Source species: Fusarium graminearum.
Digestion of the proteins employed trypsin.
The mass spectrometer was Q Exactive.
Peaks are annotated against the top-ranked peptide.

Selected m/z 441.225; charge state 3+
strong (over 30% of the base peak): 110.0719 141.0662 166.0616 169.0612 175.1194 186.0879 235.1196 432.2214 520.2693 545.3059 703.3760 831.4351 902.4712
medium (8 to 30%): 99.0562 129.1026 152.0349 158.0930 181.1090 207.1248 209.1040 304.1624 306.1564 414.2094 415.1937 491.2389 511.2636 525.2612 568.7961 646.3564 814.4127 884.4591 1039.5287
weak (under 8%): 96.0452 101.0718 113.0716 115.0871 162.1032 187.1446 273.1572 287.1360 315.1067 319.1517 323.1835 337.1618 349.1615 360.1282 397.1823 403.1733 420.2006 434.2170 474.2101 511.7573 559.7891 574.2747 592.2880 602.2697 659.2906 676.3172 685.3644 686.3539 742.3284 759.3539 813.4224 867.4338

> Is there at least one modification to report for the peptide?
No, nothing to report.

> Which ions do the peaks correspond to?
175.1194 y1 +R | 304.1624 y2 +E | 432.2214 y3 +Q | 545.3059 y4 +L | 273.1572 y4^2 | 646.3564 y5 +T | 703.3760 y6 +G | 831.4351 y7 +Q | 902.4712 y8 +A | 1039.5287 y9 +H | 520.2693 y9^2 | 568.7961 y10^2 +P | 186.0879 b2 +AN | 420.2006 b4 +PH | 491.2389 b5 +A | 676.3172 b7 +QG | 574.2747 b11^2 | 287.1360 y2-NH3 | 414.2094 y3-H2O | 415.1937 y3-NH3 | 685.3644 y6-H2O | 686.3539 y6-NH3 | 813.4224 y7-H2O | 814.4127 y7-NH3 | 884.4591 y8-H2O | 511.2636 y9-H2O^2 | 511.7573 y9-NH3^2 | 559.7891 y10-H2O^2 | 169.0612 b2-NH3 | 403.1733 b4-NH3 | 474.2101 b5-NH3 | 602.2697 b6-NH3 | 659.2906 b7-NH3 | 759.3539 b8-H2O | 158.0930 a2 | 181.1090 internal HA-CO | 207.1248 internal PH-CO | 209.1040 internal HA | 235.1196 internal PH | 306.1564 internal PHA | 337.1618 internal HAQ | 349.1615 internal NPH | 434.2170 internal PHAQ | 592.2880 internal PHAQGT | 101.0718 Q immonium | 110.0719 H immonium

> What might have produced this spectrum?
1) ANPHAQGTLQER [high]

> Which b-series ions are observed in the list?
b2, b4, b5, b7 and b11.